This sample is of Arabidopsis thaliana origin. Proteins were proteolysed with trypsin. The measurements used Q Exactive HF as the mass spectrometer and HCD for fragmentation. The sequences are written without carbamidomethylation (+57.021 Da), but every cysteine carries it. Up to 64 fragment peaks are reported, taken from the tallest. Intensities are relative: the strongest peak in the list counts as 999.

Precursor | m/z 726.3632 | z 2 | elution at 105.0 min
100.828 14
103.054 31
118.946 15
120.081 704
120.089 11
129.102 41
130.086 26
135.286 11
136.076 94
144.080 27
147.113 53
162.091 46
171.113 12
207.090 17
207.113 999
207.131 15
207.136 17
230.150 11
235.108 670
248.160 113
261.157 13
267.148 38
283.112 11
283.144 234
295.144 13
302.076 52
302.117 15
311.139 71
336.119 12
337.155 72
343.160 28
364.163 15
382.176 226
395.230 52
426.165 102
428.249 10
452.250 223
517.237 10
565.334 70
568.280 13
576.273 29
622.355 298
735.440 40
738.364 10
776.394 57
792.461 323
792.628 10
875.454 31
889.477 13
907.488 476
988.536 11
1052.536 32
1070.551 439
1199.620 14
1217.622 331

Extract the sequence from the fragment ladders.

Charge 2+ and m/z 726.3632 put the neutral mass of the precursor at 1450.712 Da.

y ladder from the C-terminus, baseline water + proton = 19.018:
y1 147.113: +128.095 = K
y2 248.160: +101.047 = T
y3 395.230: +147.070 = F
y4 452.250: +57.020 = G
y5 565.334: +113.084 = L/I
y6 622.355: +57.021 = G
y7 735.440: +113.085 = L/I
y8 792.461: +57.021 = G
y9 907.488: +115.027 = D
y10 1070.551: +163.063 = Y
y11 1217.622: +147.071 = F
How far from the last y ion to MH+? 234.10 = possibly A + Y, or F + S, or H + P (order not shown)

b series (read from the N-terminus; start 1.007, a proton):
b2 235.108: +234.101 = possibly A + Y, or F + S, or H + P (order not shown)
b3 382.176: +147.068 = F

Result: [234.101]FYDGLGLGFTK, incomplete where a mass is shown. Each L may be isoleucine.

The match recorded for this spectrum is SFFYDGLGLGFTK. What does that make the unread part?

The gap of 234.101 is SF, calculated 234.100.
The peptide's calculated mass is 1450.713 Da.

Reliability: almost certain
Assignments: 120.081 is immonium F | 129.102 is y1-H2O | 130.086 is y1-NH3 | 136.076 is immonium Y | 147.113 is y1 | 171.113 is int GL | 207.113 is a2 | 230.150 is y2-H2O | 235.108 is b2 | 248.160 is y2 | 267.148 is int FF-CO | 283.144 is int FY-CO | 295.144 is int FF | 311.139 is int FY | 336.119 is int YDG | 343.160 is int DGLG | 364.163 is b3-H2O | 382.176 is b3 | 395.230 is y3 | 426.165 is int FYD | 452.250 is y4 | 565.334 is y5 | 622.355 is y6 | 735.440 is y7 | 792.461 is y8 | 889.477 is y9-H2O | 907.488 is y9 | 1052.536 is y10-H2O | 1070.551 is y10 | 1199.620 is y11-H2O | 1217.622 is y11